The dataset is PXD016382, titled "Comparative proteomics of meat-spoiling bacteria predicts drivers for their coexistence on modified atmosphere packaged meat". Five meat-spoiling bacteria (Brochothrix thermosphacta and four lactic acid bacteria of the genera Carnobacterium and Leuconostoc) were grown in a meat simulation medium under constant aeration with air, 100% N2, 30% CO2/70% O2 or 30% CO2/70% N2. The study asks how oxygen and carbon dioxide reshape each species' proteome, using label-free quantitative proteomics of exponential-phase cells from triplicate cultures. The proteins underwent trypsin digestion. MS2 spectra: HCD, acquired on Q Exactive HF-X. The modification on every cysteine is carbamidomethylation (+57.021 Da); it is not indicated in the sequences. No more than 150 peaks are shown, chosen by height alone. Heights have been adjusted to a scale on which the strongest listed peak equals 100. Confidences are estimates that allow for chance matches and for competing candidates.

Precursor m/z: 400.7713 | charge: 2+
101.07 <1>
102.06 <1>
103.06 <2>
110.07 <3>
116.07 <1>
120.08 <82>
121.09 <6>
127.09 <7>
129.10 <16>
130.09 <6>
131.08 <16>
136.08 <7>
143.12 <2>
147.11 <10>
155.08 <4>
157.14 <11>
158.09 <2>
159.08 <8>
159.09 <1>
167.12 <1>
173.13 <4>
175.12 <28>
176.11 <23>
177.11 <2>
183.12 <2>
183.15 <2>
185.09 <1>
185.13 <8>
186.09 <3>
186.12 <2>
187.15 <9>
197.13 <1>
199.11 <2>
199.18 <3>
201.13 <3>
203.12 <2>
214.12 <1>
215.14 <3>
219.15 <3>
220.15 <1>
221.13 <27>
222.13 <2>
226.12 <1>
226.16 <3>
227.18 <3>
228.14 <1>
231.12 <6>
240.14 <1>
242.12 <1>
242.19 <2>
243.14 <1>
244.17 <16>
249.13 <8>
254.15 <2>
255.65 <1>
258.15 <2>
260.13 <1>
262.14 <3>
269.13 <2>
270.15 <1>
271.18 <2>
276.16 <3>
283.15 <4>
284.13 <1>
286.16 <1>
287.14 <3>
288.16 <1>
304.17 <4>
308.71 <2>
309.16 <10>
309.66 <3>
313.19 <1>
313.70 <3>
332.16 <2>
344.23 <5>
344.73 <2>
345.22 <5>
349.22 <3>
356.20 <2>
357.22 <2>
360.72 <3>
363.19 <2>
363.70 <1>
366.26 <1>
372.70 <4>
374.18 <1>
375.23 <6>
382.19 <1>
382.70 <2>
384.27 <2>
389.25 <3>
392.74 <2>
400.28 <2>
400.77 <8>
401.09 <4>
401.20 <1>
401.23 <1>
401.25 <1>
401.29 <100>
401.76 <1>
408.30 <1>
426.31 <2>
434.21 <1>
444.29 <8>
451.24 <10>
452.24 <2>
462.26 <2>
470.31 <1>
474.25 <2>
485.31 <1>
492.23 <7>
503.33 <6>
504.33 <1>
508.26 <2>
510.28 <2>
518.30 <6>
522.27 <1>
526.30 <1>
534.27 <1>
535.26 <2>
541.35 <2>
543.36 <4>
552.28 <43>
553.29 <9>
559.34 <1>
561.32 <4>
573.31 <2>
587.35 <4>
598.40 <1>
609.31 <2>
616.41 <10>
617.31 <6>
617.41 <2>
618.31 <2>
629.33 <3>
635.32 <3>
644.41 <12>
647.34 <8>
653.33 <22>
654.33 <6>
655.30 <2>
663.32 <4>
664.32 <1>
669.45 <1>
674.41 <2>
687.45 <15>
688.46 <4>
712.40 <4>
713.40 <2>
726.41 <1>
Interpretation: IAIKLDK
Conf.: very likely, 90%
Modifications: none
Cleavages seen: 6 of 6
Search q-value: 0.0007
Protein match: Toxic anion resistance protein (RAK27_16020, A0AAW9JZT9)
Taxon: Carnobacterium maltaromaticum
Residues the ladder does not order: none
Fragment annotation:
m/z 147.11: y_1
m/z 262.14: y_2
m/z 375.23: y_3
m/z 503.33: y_4
m/z 616.41: y_5
m/z 308.71: y_5 2+
m/z 687.45: y_6
m/z 344.23: y_6 2+
m/z 185.13: b_2
m/z 426.31: b_4
m/z 129.10: y_1-H2O
m/z 130.09: y_1-NH3
m/z 357.22: y_3-H2O
m/z 485.31: y_4-H2O
m/z 598.40: y_5-H2O
m/z 167.12: b_2-H2O
m/z 408.30: b_4-H2O
m/z 157.14: a_2
m/z 400.77: precursor 2+
m/z 344.73: y_6 2+ isotope
m/z 504.33: y_4 isotope
m/z 617.41: y_5 isotope
m/z 688.46: y_6 isotope